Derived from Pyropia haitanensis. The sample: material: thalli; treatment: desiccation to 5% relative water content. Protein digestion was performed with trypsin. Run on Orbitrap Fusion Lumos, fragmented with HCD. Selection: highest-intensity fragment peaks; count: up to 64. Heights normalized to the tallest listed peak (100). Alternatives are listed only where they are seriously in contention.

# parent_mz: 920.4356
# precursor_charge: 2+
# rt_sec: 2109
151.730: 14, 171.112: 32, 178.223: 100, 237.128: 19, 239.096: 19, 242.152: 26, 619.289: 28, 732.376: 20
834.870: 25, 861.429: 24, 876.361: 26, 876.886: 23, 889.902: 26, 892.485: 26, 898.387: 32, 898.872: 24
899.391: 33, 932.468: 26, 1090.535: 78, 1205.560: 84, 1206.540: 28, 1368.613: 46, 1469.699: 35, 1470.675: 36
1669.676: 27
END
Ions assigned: 732.376: y6, 861.429: y7, 932.468: y8, 1090.535: y10, 1205.560: y11, 1368.613: y12, 1469.699: y13, 171.112: b2, 242.152: b3
Peptide matches: {"VAAETYDGTAELSVEER": "secure, 99%"}
Molecular formula: C77H122N20O32
Calculated mass: 1838.8534 Da
Bond coverage: 9 of 16
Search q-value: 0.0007
Observed mass: 1838.857 Da
Stretches of unproven order: V1-A2, G8-T9, L12-R17